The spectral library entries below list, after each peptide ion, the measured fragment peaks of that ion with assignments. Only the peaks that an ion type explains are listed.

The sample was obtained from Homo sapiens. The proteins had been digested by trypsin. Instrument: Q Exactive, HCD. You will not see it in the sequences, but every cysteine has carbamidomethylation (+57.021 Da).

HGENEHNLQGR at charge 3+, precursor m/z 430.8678
101.071 8 Q immonium
102.055 6 E immonium
110.072 100 H immonium
112.087 6 R-NH3 immonium
175.119 14 y1
195.088 7 b2
232.141 6 y2
352.640 20 b6++
360.198 15 y3
362.695 8 y6++
409.662 22 b7++
424.866 9 precursor-H2O+++
425.194 33 precursor-NH3+++
438.176 5 b4
466.202 5 b8++
473.283 22 y4
539.223 4 a5
567.215 29 b5
568.759 5 y10-NH3++
569.256 5 y10-NH3++ iso1
570.304 5 y5-NH3
577.272 23 y10++
587.326 38 y5
724.378 5 y6
How sure: firm

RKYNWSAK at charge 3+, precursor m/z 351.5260
84.081 100 K-NH3 immonium
87.056 3 N immonium
112.087 6 R-NH3 immonium
129.102 68 y1-H2O
130.086 47 y1-NH3
136.076 28 Y immonium
147.113 41 y1
159.091 46 W immonium
201.123 15 y2-NH3
215.631 9 b3-H2O++
218.150 17 y2
237.621 10 y4-NH3++
273.143 6 b4-NH3++
281.660 5 b4++
285.203 6 b2
305.181 35 y3
345.852 24 precursor-NH3+++
366.185 11 b5-NH3++
409.703 6 b6-NH3++
418.214 6 b6++
445.221 9 b7-NH3++
448.266 20 b3
491.262 18 y4
545.281 12 b4-NH3
562.306 12 b4
605.300 6 y5
748.391 3 b5
How sure: firm